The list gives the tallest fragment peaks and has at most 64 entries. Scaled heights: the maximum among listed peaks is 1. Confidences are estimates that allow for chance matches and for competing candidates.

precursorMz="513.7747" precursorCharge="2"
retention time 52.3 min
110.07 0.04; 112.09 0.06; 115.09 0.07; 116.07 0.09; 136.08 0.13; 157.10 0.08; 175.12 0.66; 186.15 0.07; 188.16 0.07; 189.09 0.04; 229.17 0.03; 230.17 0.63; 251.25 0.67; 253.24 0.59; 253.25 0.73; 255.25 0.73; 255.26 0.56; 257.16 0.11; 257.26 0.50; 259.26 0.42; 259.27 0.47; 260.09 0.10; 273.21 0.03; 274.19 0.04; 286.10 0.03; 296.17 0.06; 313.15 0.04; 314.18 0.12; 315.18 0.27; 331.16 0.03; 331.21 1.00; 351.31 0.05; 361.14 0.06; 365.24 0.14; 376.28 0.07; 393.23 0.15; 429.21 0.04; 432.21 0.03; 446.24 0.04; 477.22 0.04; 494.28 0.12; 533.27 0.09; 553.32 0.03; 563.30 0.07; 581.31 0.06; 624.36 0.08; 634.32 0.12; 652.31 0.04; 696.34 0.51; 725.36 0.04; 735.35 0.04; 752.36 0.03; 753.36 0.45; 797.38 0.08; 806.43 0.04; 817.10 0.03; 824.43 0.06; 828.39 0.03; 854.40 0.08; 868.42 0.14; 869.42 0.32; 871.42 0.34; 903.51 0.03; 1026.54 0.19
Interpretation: [+229.1629]-YTSDGVR - very high, 99%
Formula: C41[13C]4H72N11[15N]O15; Precursor mass error: +0.4 ppm; Cleavages seen: 6 of 6; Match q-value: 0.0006; Protein: E3 ubiquitin-protein ligase (MGAL_10B041534, A0A8B6GSM7); Taxon: Mytilus galloprovincialis; Order not fixed by the main ion series: none
Annotated peaks:
110.07 0.04 = ?; 112.09 0.06 = imm. R-NH3; 115.09 0.07 = ?; 116.07 0.09 = ?; 136.08 0.13 = imm. Y; 157.10 0.08 = ?; 175.12 0.66 = y1; 186.15 0.07 = ?; 188.16 0.07 = ?; 189.09 0.04 = ?; 229.17 0.03 = ?; 230.17 0.63 = whole tag; 251.25 0.67 = ?; 253.24 0.59 = ?; 253.25 0.73 = ?; 255.25 0.73 = ?; 255.26 0.56 = ?; 257.16 0.11 = y2-NH3; 257.26 0.50 = ?; 259.26 0.42 = ?; 259.27 0.47 = ?; 260.09 0.10 = int SDG; 273.21 0.03 = ?; 274.19 0.04 = y2; 286.10 0.03 = ?; 296.17 0.06 = ?; 313.15 0.04 = ?; 314.18 0.12 = y3-NH3; 315.18 0.27 = ?; 331.16 0.03 = ?; 331.21 1.00 = y3; 351.31 0.05 = ?; 361.14 0.06 = int TSDG; 365.24 0.14 = a1; 376.28 0.07 = ?; 393.23 0.15 = b1; 429.21 0.04 = y4-NH3; 432.21 0.03 = ?; 446.24 0.04 = y4; 477.22 0.04 = ?; 494.28 0.12 = b2; 533.27 0.09 = y5; 553.32 0.03 = a3; 563.30 0.07 = b3-H2O; 581.31 0.06 = b3; 624.36 0.08 = ?; 634.32 0.12 = y6; 652.31 0.04 = ?; 696.34 0.51 = b4; 725.36 0.04 = ?; 735.35 0.04 = b5-H2O; 752.36 0.03 = ?; 753.36 0.45 = b5; 797.38 0.08 = ?; 806.43 0.04 = ?; 817.10 0.03 = ?; 824.43 0.06 = ?; 828.39 0.03 = ?; 854.40 0.08 = ?; 868.42 0.14 = ?; 869.42 0.32 = ?; 871.42 0.34 = ?; 903.51 0.03 = ?; 1026.54 0.19 = prec

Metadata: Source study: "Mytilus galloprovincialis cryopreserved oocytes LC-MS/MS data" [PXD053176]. Sample species: Mytilus galloprovincialis. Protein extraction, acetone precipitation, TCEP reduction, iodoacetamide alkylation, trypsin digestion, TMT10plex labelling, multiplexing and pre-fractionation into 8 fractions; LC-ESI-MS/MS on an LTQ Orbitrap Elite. Experimental condition: material: oocytes; multiplexed conditions: seawater control, DMSO 1.5 M, ethylene glycol 1.5 M, each cryoprotectant with flash freezing or monitored slow freezing; fraction: 2. Cleaved with trypsin. Data were collected on LTQ Orbitrap Elite.